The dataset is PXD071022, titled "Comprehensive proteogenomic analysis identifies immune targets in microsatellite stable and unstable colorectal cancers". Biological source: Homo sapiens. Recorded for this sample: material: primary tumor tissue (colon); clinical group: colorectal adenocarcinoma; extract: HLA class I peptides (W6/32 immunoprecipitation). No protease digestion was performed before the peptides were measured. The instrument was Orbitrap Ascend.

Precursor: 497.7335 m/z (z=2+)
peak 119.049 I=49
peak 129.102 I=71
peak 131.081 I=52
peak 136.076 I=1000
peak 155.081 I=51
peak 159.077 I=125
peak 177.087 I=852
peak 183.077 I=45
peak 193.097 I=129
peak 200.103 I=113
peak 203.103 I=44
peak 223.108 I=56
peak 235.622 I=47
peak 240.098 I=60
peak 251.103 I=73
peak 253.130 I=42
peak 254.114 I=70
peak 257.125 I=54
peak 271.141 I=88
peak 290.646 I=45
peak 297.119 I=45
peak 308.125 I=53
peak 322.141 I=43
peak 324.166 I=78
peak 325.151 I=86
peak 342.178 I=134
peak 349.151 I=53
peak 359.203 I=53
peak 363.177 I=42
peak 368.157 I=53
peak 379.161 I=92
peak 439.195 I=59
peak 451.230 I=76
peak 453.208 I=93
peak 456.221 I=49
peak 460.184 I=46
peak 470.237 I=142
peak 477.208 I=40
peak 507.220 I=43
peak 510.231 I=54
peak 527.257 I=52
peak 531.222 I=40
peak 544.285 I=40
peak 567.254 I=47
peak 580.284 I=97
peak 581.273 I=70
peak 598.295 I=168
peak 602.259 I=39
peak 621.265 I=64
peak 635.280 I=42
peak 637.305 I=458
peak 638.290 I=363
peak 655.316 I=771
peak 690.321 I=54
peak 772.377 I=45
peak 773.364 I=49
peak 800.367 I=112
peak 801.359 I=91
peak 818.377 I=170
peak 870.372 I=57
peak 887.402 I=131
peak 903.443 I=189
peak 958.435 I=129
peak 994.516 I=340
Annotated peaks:
m/z 136.076: immonium Y
m/z 177.087: y2
m/z 655.316: b7
m/z 637.305: b7-18
m/z 638.290: b7-17
m/z 818.377: b8
m/z 598.295: b6
m/z 470.237: b5
m/z 342.178: b4
m/z 887.402: b9-18
m/z 159.077: y2-18
m/z 200.103: b2
m/z 800.367: b8-18
m/z 580.284: b6-18
m/z 453.208: b5-17
m/z 379.161: y4-18
m/z 801.359: b8-17
m/z 271.141: b3
m/z 325.151: b4-17
m/z 324.166: b4-18
m/z 251.103: internal-YS
m/z 254.114: b3-17
m/z 581.273: b6-17
m/z 223.108: internal-YS-28
m/z 257.125: internal-QQ
m/z 308.125: internal-GYS
m/z 349.151: internal-QGY
m/z 183.077: b2-17
m/z 322.141: y3-18
m/z 507.220: y5-18
m/z 253.130: b3-18
m/z 635.280: y6-18
m/z 477.208: internal-QQGY
Best candidate: QAAAQQGYSA
Confidence: 99%
Calculated mass: 993.4516 Da; Precursor error: +0.9 ppm; Bond coverage: 7 of 9; Protein match: RNA-binding protein EWS (EWSR1, Q01844); Protein positions: 11-20; Observed mass: 993.452 Da; Order not shown by the fragments: Q1-A2, S9-A10